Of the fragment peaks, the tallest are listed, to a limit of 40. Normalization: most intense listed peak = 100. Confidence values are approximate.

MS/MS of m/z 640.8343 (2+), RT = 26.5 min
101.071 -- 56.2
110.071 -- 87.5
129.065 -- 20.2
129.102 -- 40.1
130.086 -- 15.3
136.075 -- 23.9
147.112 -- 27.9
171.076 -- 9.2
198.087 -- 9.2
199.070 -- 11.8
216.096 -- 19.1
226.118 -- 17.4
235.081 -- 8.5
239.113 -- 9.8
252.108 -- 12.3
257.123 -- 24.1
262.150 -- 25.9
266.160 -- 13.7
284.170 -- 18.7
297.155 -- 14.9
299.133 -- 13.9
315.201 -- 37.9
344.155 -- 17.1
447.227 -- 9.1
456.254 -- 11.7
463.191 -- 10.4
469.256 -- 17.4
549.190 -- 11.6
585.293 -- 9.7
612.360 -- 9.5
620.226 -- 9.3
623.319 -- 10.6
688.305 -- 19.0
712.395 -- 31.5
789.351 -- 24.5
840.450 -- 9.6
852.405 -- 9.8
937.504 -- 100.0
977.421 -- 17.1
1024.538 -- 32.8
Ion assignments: a2 (101.071) | b2 (129.065) | y1-H2O (129.102) | y1-NH3 (130.086) | y1 (147.112) | int QS-H2O (198.087) | int QS (216.096) | int PQ (226.118) | b3-H2O (239.113) | b3 (257.123) | int PQA (297.155) | y3 (315.201) | b4 (344.155) | y10++ (469.256) | y8 (712.395) | y9 (840.450) | y10 (937.504) | y11 (1024.538)
Interpretation: GAQSPQAPASAPAK, 99%
Modifications: none; Molecular formula: C54H89N17O19; Mass error: +1.5 ppm; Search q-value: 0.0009; Taxon: Vibrio cholerae; Observed mass: 1279.654 Da; Order not shown by the fragments: G1-A2, A7-A11, P12-A13

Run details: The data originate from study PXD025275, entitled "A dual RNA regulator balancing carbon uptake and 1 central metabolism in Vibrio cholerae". Organism: Vibrio cholerae O1 biovar El Tor str. N16961. Conditions of this sample: material: cell lysate immunoprecipitate; genotype: wild type with SPA-tagged vcdP over-expression plasmid; treatment: anti-FLAG pull-down; medium: LB; time: mid-log phase. Proteins were cut into peptides with trypsin. Spectra from Q Exactive Plus, fragmentation method HCD.